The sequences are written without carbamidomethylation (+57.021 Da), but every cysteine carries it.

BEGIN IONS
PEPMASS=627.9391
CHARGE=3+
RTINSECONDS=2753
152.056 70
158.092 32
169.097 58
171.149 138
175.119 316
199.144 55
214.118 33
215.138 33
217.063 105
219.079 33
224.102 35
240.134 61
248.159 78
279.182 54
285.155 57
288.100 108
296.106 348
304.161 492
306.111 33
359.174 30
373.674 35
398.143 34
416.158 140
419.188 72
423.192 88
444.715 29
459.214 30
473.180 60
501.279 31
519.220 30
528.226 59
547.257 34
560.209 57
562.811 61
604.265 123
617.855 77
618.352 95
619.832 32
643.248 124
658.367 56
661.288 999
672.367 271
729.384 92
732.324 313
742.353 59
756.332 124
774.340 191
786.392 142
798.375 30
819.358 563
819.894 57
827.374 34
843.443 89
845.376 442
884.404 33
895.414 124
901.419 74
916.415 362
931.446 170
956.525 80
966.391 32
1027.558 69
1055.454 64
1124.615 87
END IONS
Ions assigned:
y1 +R	175.119
y2 +E	304.161
y3 +D	419.188
y5 +GQ	604.265
y6 +G	661.288
y7 +A	732.324
y8 +S	819.358
y9 +M(+15.99)	966.391
y10²⁺ +A	519.220
b3 +DYH	416.158
b4 +G	473.180
b5 +S	560.209
b7 +TL	774.340
b8 +A	845.376
b8²⁺	423.192
b9 +A	916.415
y1-NH3	158.092
b3-H2O	398.143
b6-H2O	643.248
b7-H2O	756.332
b8-H2O	827.374
int. TL	215.138
int. AM(+15.99)	219.079
int. AM(+15.99)S-H2O	288.100
int. AM(+15.99)S	306.111
Possible identities:
* DYHGSTLAAM(+15.99)SAGGQDER - high, 99%
Mods: oxidation on M10; Molecular formula: C75H116N24O31S; Error: -0.2 ppm; Matched intensity: 61%; Cleavages seen: 13 of 17; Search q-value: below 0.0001; Residues the ladder does not order: D1-H3, T6-L7, G14-Q15
Looks chimeric with: KPALNAAIANNR [z=2] - y6 658.367, y8 843.443, y9 956.525, y10 1027.558, y11 1124.615

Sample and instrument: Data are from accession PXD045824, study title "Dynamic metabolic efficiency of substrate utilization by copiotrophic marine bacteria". Species listed for the study: Alteromonas macleodii and Ruegeria pomeroyi DSS-3. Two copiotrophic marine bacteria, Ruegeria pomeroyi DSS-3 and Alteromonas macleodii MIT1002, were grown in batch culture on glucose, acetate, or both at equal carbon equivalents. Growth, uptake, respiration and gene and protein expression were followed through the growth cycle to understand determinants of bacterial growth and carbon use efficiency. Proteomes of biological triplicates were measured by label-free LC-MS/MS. The sample: strain: DSS-3; material: cells; medium: acetate. Proteins were cut into peptides with trypsin. Instrument for these spectra: Orbitrap Fusion.